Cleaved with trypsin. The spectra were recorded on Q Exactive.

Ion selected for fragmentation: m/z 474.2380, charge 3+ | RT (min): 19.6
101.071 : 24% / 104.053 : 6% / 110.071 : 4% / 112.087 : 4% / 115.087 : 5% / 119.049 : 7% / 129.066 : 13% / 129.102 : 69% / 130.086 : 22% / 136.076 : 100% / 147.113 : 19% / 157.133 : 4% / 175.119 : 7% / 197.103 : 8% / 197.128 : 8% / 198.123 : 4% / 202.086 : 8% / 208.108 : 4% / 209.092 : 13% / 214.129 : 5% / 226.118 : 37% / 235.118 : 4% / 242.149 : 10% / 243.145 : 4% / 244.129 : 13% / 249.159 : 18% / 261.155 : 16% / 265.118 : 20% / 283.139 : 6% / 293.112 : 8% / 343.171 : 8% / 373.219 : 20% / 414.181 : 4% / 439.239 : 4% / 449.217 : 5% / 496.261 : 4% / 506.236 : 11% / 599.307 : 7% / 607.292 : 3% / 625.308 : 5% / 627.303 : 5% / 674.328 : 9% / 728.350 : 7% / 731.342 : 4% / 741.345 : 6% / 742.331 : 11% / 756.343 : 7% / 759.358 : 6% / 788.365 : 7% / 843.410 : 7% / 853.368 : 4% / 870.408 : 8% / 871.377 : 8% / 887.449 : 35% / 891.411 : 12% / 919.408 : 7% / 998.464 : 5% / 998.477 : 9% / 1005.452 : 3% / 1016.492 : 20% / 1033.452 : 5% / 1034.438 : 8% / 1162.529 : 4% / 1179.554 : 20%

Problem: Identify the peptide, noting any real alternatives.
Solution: GAIYEGRPQGMNK (confidence 0.99)

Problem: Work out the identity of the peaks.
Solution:
mz,ion
147.113,y1 +K
261.155,y2 +N
449.217,y4 +GM
674.328,y6 +PQ
887.449,y8 +GR
1016.492,y9 +E
1179.554,y10 +Y
129.066,b2 +GA
242.149,b3 +I
129.102,y1-H2O
130.086,y1-NH3
243.145,y2-H2O
244.129,y2-NH3
998.477,y9-H2O
1162.529,y10-NH3
101.071,a2
198.123,internal PQ-CO
214.129,internal GR
226.118,internal PQ
265.118,internal YE-CO
283.139,internal PQG
293.112,internal YE
343.171,internal EGR
414.181,internal PQGM
439.239,internal GRPQ
506.236,internal YEGR
104.053,imm. M
112.087,imm. R-NH3
136.076,imm. Y

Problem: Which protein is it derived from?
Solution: Malic enzyme, NAD binding domain protein (BG04_24, A0A0B6ADQ4), residues 218 to 230.

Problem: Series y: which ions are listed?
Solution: y1, y2, y4, y6, y8, y9 and y10.

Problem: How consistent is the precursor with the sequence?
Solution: Against the calculated m/z of 474.2382, the error is -0.5 ppm.

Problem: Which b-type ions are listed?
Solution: b2 and b3.